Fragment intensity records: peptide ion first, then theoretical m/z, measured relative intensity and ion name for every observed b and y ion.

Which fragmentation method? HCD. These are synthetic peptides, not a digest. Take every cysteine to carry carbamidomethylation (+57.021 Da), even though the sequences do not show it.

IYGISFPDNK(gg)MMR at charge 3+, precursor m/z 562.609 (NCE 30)
175.119 8 [y1], 277.155 13 [b2], 306.159 5 [y2], 334.176 13 [b3], 340.173 1 [y4++], 437.200 12 [y3], 503.234 82 [y7++], 576.768 20 [y8++], 620.284 7 [y9++], 676.826 3 [y10++]
679.338 3 [y4], 681.361 1 [b6], 705.337 10 [y11++], 786.869 8 [y12++], 793.381 11 [y5], 908.408 11 [y6], 1005.460 100 [y7], 1152.529 9 [y8], 1239.561 15 [y9]

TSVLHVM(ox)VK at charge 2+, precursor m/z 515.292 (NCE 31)
147.113 20 [y1], 189.087 46 [b2], 246.181 11 [y2], 288.155 31 [b3], 315.176 31 [y5++], 371.718 40 [y6++], 392.705 3 [b7++], 393.217 31 [y3], 401.239 5 [b4], 421.252 35 [y7++]
464.768 38 [y8++], 492.285 49 [y4], 538.298 13 [b5], 629.344 100 [y5], 637.367 10 [b6], 742.428 70 [y6], 784.402 12 [b7], 841.496 26 [y7], 883.471 6 [b8], 928.528 6 [y8]

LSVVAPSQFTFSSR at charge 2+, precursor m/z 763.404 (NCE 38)
175.119 1 [y1], 201.123 23 [b2], 262.151 3 [y2], 300.192 16 [b3], 349.183 7 [y3], 399.260 4 [b4], 528.759 5 [y9++], 564.278 1 [y10++], 597.299 1 [y5], 744.367 2 [y6]
959.458 9 [y8], 1056.511 100 [y9], 1127.548 36 [y10], 1226.616 16 [y11], 1325.685 2 [y12], 1412.717 1 [y13]

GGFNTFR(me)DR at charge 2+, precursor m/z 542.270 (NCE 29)
115.050 2 [b2], 175.119 100 [y1], 262.119 20 [b3], 290.146 14 [y2], 304.169 5 [y4++], 354.693 10 [y5++], 376.162 6 [b4], 411.714 11 [y6++], 485.249 10 [y7++], 513.759 5 [y8++]
624.278 2 [b6], 708.379 1 [y5], 794.394 6 [b7], 822.422 2 [y6], 909.421 94 [b8]

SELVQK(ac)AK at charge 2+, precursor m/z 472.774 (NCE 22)
147.113 6 [y1], 217.082 91 [b2], 218.150 6 [y2], 308.195 1 [y5++], 330.166 46 [b3], 364.737 32 [y6++], 388.255 14 [y3], 429.234 14 [b4], 516.314 60 [y4], 557.293 2 [b5]
615.382 69 [y5], 727.398 2 [b6], 728.466 100 [y6], 798.436 3 [b7]

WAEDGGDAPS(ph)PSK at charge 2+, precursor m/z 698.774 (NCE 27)
147.113 20 [y1], 258.124 100 [b2], 331.198 29 [y3], 387.166 28 [b3], 498.196 7 [y4], 502.193 15 [b4], 570.216 8 [y11++], 595.249 70 [y5], 731.263 11 [b7], 781.313 22 [y7]
802.300 11 [b8], 838.334 33 [y8], 895.356 77 [y9], 1010.383 64 [y10], 1139.425 66 [y11], 1210.462 47 [y12]

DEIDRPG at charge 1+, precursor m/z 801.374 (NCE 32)
173.092 33 [y2], 245.077 48 [b2], 329.193 90 [y3], 358.161 15 [b3], 557.304 48 [y5], 629.289 79 [b5], 686.347 100 [y6]

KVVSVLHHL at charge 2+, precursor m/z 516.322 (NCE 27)
132.102 5 [y1], 228.171 17 [b2], 269.161 31 [y2], 327.239 10 [b3], 406.220 13 [y3], 450.774 28 [b8++], 519.304 12 [y4], 705.404 35 [y6], 763.482 33 [b7], 804.473 100 [y7]
903.541 35 [y8]

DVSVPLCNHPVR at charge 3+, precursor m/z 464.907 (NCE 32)
175.119 5 [y1], 215.103 15 [b2], 302.135 5 [b3], 371.240 15 [y3], 391.690 7 [y6++], 448.232 9 [y7++], 496.758 100 [y8++], 508.299 6 [y4], 546.293 3 [y9++], 589.809 2 [y10++]
622.342 5 [y5], 782.373 18 [y6], 895.457 7 [y7], 992.509 14 [y8]